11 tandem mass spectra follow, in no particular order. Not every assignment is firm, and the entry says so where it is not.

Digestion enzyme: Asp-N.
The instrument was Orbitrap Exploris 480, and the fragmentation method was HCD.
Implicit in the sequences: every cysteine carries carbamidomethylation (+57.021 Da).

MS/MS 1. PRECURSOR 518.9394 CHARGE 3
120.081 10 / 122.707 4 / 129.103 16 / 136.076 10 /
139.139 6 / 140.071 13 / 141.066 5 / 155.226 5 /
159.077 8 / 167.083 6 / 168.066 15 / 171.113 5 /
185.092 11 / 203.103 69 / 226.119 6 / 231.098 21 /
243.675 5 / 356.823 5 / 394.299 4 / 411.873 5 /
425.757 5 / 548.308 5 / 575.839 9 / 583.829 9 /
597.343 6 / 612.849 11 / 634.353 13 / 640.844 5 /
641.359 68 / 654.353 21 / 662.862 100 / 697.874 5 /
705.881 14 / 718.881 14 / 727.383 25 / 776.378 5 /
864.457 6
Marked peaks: {"y14(2+)": 727.38, "b2": 231.10, "b12(2+)": 634.35, "b13(2+)": 662.86, "y14-NH3(2+)": 718.88, "b13-NH3(2+)": 654.35, "a2": 203.10}
ID: TENSDKVPIALVGPD
Confidence: 90%
Also possible: nothing close
Formula: C67H111N17O25
Calculated monoisotopic mass: 1553.7937 Da
Order not fixed by the main ion series: N3-V12, P14-D15

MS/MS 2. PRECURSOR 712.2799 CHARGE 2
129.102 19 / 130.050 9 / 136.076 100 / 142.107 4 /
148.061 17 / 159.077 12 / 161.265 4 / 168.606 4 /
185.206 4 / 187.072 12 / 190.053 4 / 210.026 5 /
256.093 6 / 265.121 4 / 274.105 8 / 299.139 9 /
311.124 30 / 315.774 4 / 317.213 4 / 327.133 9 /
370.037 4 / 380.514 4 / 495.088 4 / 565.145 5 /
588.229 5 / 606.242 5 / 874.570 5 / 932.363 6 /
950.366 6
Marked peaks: {"y1": 148.06, "y2": 311.12, "b2": 187.07, "b3": 274.11, "b10": 950.37, "y1-H2O": 130.05, "b3-H2O": 256.09, "b4-H2O": 327.13, "b10-H2O": 932.36, "a2": 159.08, "internal-TY": 265.12, "imm Y": 136.08}
ID: DASASTDSNTYYE
Confidence: 90%
Also possible: nothing close
Formula: C58H82N14O28
Calculated monoisotopic mass: 1422.5423 Da
Order not fixed by the main ion series: D1-A2, A4-T10

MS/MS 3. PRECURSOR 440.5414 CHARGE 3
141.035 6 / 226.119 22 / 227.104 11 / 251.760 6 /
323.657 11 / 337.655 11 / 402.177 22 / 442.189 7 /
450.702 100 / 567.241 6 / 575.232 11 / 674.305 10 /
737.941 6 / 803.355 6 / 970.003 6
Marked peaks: {"b7": 674.31, "b8": 803.36}
ID: DSMLGGLEQELQ
Confidence: 60%
Also possible: something unlisted (prob. 40%)

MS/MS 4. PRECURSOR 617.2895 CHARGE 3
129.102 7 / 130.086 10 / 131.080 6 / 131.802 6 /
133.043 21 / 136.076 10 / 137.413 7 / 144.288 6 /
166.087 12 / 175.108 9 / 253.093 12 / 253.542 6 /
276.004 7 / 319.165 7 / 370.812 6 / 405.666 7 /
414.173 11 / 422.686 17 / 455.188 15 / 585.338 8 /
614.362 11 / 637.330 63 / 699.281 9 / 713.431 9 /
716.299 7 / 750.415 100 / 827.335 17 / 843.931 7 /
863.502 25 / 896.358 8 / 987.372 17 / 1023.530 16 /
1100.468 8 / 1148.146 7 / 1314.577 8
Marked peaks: {"y6": 637.33, "y7": 750.42, "b9": 1100.47, "b11": 1314.58, "imm C(cam)": 133.04}
ID: DSCMKNLHNITGVLM[+15.9949]T
Confidence: 45%
Also possible: DSCM[+15.9949]KNLHNITGVLMT (prob. 5%); something unlisted (prob. 50%)
The site of the modification is ambiguous.

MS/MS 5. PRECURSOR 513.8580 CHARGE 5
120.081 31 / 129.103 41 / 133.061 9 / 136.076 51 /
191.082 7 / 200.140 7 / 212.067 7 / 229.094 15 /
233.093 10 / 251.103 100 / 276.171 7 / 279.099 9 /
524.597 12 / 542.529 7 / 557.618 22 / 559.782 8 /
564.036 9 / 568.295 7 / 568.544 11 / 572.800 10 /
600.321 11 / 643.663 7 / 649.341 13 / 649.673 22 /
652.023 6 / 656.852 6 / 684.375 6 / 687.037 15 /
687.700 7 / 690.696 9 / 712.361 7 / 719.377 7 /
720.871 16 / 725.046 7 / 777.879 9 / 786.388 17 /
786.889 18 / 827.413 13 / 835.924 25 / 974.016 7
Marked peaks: {"y1": 133.06, "y12(2+)": 720.87, "y13(2+)": 786.39, "y13(3+)": 524.60, "y14(2+)": 835.92, "y14(3+)": 557.62, "y15(3+)": 600.32, "y16(3+)": 649.34, "y17(3+)": 687.04, "y18(3+)": 725.05, "b2": 279.10, "y12-NH3(2+)": 712.36, "y13-NH3(2+)": 777.88, "y14-NH3(2+)": 827.41, "a2": 251.10, "internal-NN": 229.09, "internal-FK": 276.17, "imm F": 120.08, "imm Y": 136.08, "y16(3+)+i": 649.67, "y13(2+)+i": 786.89}
ID: DYNNIFKVMENIRKHSNKNSN
Confidence: 90%
Also possible: nothing close
Formula: C109H173N35O35S
Calculated monoisotopic mass: 2564.2554 Da
Order not fixed by the main ion series: D1-Y2, E10-S20

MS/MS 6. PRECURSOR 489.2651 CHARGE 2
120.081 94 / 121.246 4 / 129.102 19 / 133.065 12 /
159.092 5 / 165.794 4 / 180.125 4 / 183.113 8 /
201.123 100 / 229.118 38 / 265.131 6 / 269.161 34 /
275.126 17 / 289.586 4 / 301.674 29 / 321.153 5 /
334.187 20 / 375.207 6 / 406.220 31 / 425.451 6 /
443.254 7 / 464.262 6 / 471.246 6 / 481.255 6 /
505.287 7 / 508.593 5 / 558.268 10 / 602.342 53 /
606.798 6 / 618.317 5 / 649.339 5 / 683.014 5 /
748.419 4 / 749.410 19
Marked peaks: {"y2": 269.16, "y3": 406.22, "y4": 505.29, "y5": 602.34, "y5(2+)": 301.67, "y6": 749.41, "y6(2+)": 375.21, "b2": 229.12, "a2": 201.12, "internal-HH": 275.13, "internal-PVH": 334.19, "internal-PVHH": 471.25, "internal-FPVH": 481.26, "imm F": 120.08}
ID: DLFPVHHL
Confidence: 95%
Also possible: nothing close
Formula: C47H68N12O11
Calculated monoisotopic mass: 976.5131 Da
Order not fixed by the main ion series: D1-L2, H7-L8

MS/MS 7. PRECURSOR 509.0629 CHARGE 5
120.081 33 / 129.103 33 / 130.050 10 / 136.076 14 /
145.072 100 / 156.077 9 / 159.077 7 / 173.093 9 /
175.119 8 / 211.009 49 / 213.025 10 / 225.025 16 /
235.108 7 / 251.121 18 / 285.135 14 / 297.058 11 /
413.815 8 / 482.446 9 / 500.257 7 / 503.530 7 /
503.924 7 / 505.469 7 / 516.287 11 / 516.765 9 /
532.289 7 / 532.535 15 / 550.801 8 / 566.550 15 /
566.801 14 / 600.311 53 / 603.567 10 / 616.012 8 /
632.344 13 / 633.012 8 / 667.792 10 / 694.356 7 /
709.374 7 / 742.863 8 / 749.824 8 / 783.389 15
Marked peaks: none made
ID: no peptide assigned

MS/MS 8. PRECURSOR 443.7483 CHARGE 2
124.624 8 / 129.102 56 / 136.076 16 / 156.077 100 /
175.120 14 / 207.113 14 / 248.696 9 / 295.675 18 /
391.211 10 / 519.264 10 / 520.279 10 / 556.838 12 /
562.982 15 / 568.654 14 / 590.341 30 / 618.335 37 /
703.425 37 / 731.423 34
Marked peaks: none made
ID: no confident match

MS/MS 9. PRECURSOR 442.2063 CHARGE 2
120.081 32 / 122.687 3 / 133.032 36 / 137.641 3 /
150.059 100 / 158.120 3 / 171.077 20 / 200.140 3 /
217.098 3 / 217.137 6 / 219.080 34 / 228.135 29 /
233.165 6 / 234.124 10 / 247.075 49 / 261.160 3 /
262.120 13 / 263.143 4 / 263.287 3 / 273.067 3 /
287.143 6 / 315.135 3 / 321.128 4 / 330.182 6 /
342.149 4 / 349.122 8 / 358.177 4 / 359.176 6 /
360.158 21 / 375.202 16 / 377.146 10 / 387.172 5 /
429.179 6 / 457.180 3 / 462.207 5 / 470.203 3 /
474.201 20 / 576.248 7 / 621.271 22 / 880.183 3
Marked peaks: {"y1": 150.06, "y2": 263.14, "b2": 247.08, "b3": 360.16, "b4": 474.20, "b5": 621.27, "b3-H2O": 342.15, "b4-NH3": 457.18, "a2": 219.08, "internal-LN-CO": 200.14, "internal-LN": 228.14, "internal-FL-CO": 233.17, "internal-NF-CO": 234.12, "internal-FL": 261.16, "internal-NF": 262.12, "internal-MLN": 359.18, "internal-LNF": 375.20, "imm F": 120.08}
ID: DMLNFLM
Confidence: 80%
Also possible: something unlisted (prob. 20%)

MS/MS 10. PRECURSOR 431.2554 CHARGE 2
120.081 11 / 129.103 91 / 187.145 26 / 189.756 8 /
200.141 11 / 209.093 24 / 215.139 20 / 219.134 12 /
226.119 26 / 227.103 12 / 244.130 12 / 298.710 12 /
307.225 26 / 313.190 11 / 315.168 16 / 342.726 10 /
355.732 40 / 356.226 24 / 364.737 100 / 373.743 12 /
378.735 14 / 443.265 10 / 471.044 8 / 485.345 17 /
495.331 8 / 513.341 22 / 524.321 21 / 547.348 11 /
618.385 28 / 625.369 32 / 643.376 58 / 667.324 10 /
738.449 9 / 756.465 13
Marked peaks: {"y2": 219.13, "y5": 547.35, "y6": 618.39, "y7(2+)": 373.74, "b2": 244.13, "b3": 315.17, "b4": 443.27, "b6": 643.38, "b7": 756.47, "b7(2+)": 378.74, "y7-H2O(2+)": 364.74, "b2-H2O": 226.12, "b2-NH3": 227.10, "b5-H2O": 524.32, "b6-H2O": 625.37, "b6-H2O(2+)": 313.19, "b7-H2O": 738.45, "internal-TI-CO": 187.15, "internal-KA": 200.14, "internal-TI": 215.14}
ID: DKAKVTIS
Confidence: 95%
Also possible: nothing close
Formula: C37H68N10O13
Calculated monoisotopic mass: 860.4967 Da
Order not fixed by the main ion series: V5-T6

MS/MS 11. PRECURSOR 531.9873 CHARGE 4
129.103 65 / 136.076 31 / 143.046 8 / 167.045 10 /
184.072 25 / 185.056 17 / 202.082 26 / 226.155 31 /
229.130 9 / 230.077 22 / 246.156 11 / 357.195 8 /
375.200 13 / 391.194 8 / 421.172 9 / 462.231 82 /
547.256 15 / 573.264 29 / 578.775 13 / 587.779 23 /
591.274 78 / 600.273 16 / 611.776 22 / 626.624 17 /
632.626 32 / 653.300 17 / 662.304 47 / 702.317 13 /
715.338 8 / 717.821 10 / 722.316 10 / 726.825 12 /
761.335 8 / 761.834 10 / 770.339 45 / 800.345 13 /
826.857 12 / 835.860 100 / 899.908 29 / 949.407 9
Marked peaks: {"y2": 246.16, "y3": 375.20, "y4": 462.23, "y5": 591.27, "y6": 722.32, "y9(2+)": 547.26, "y10(2+)": 611.78, "y11(2+)": 662.30, "y12(2+)": 726.83, "y13(2+)": 770.34, "y14(2+)": 835.86, "b11(2+)": 702.32, "y2-NH3": 229.13, "y5-H2O": 573.26, "y11-H2O(2+)": 653.30, "y12-H2O(2+)": 717.82, "y13-H2O(2+)": 761.34, "y13-NH3(2+)": 761.83, "y14-H2O(2+)": 826.86}
ID: DPK[+114.0429]MSETERQSMESERA
Confidence: 99%
Also possible: nothing close
Formula: C82H137N27O35S2
Calculated monoisotopic mass: 2123.9212 Da
Order not fixed by the main ion series: D1-K3, R9-S11, R16-A17